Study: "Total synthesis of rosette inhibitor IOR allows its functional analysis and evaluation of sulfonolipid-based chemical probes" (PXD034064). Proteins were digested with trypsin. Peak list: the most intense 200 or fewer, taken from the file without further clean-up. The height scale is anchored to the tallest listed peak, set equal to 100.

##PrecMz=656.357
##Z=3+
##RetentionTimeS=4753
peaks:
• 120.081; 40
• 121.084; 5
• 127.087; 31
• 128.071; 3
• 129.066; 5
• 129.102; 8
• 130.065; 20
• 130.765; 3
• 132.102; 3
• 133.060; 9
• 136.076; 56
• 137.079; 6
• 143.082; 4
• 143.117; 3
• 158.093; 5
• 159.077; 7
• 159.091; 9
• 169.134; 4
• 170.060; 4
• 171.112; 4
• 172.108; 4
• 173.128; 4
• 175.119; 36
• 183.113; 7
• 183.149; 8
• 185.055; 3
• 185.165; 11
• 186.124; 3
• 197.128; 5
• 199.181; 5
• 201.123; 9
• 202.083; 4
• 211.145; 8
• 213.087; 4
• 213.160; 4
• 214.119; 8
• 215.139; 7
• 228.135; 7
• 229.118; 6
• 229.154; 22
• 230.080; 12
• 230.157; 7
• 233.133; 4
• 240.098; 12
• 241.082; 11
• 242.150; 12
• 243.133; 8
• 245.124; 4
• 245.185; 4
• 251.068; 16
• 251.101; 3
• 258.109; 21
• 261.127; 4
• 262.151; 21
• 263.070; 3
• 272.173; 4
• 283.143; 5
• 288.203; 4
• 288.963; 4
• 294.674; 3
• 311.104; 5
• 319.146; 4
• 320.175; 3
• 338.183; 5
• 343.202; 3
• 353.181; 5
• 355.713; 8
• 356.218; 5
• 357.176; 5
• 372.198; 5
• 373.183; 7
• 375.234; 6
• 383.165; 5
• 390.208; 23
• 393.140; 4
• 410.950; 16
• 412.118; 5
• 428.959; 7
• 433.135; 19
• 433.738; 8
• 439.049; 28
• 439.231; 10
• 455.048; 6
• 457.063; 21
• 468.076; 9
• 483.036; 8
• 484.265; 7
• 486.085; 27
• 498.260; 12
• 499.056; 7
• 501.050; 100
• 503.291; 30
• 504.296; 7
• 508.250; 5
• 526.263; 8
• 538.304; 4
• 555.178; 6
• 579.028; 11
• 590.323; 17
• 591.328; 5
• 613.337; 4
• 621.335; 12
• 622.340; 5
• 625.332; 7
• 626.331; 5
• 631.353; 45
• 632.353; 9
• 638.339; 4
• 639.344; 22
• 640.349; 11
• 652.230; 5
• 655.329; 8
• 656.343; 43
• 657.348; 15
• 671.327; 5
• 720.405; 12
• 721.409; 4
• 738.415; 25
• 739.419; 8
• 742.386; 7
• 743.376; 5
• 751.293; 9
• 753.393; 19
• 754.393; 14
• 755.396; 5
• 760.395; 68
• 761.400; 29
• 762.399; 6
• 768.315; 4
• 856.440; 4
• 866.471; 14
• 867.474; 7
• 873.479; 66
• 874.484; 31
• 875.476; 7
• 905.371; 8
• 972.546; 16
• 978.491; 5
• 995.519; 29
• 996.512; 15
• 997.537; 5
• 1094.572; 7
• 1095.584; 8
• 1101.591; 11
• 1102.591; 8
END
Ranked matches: {"LSHTSLVQEVIEQLQSR": 0.99}
Calculated monoisotopic mass: 1966.0484 Da
Intensity explained: 46%
Bonds covered: 15 of 16
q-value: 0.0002
From protein: Cullin family profile domain-containing protein (PTSG_04332, F2U888)
Species: Salpingoeca rosetta
Residues whose order the peaks leave open: L1-S2
Annotation: 158.093 -> y1-17; 173.128 -> a2; 175.119 -> y1; 183.113 -> b2-18; 185.165 -> LV-28 internal; 201.123 -> b2; 213.160 -> LV internal; 215.139 -> IE-28 internal; 228.135 -> VQ internal; 229.118 -> EV internal; 240.098 -> QE-18 internal; 242.150 -> QL internal; 243.133 -> IE internal; 245.124 -> y2-17; 258.109 -> QE internal; 262.151 -> y2; 320.175 -> b6(2+); 338.183 -> b3; 357.176 -> VQE internal; 372.198 -> y3-18; 373.183 -> y3-17; 390.208 -> y3; 433.738 -> b8(2+); 439.231 -> b4; 498.260 -> b9(2+); 503.291 -> y4; 504.296 -> y4 isotope; 508.250 -> b5-18; 526.263 -> b5; 613.337 -> y5-18; 621.335 -> b6-18; 622.340 -> b6-18 isotope; 631.353 -> y5; 632.353 -> y5 isotope; 639.344 -> b6; 640.349 -> b6 isotope; 720.405 -> b7-18; 721.409 -> b7-18 isotope; 738.415 -> b7; 739.419 -> b7 isotope; 742.386 -> y6-18; 743.376 -> y6-17; 760.395 -> y6; 761.400 -> y6 isotope; 762.399 -> y6 2nd isotope; 866.471 -> b8; 867.474 -> b8 isotope; 873.479 -> y7; 874.484 -> y7 isotope; 972.546 -> y8; 978.491 -> b9-17; 995.519 -> b9; 1094.572 -> b10; 1095.584 -> b10 isotope; 1101.591 -> y9; 1102.591 -> y9 isotope